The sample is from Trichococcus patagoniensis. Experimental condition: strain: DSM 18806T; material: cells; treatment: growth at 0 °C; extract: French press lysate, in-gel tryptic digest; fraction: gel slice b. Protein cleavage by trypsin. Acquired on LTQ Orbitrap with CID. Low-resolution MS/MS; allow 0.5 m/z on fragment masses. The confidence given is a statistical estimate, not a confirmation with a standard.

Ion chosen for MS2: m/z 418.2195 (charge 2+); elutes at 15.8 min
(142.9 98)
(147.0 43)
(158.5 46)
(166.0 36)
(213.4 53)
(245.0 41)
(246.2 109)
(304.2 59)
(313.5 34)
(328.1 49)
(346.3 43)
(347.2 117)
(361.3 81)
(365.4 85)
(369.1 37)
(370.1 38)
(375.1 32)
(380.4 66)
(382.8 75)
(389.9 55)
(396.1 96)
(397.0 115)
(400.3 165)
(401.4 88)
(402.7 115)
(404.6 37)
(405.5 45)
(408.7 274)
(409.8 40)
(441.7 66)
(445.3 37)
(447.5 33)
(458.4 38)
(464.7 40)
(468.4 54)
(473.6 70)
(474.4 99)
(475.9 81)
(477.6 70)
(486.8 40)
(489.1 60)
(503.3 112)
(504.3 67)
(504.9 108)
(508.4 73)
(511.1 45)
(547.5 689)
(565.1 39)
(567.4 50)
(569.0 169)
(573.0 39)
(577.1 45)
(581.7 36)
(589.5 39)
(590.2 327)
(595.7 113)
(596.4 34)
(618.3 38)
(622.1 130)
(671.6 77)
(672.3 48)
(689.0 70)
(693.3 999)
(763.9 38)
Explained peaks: y1 +K at 147.0, y2 +V at 246.2, y3 +D at 361.3, y5 +NF at 622.1, y6 +A at 693.3, y6(2+) at 347.2, b2 +AA at 142.9, b4 +AN at 328.1, b6 +FD at 590.2, b7-NH3 at 672.3
What it could be: {"AAANFDVK": 0.99}
Modified residues: none | Molecular formula: C37H58N10O12 | Calculated monoisotopic mass: 834.4236 Da | Intensity explained: 32% | Cleavages seen: 6 of 7 | Protein: Putative N6-adenine-specific DNA methylase (C8U37_10954, A0A2T5IKE1) | Protein positions: 245-252 | Species: Trichococcus patagoniensis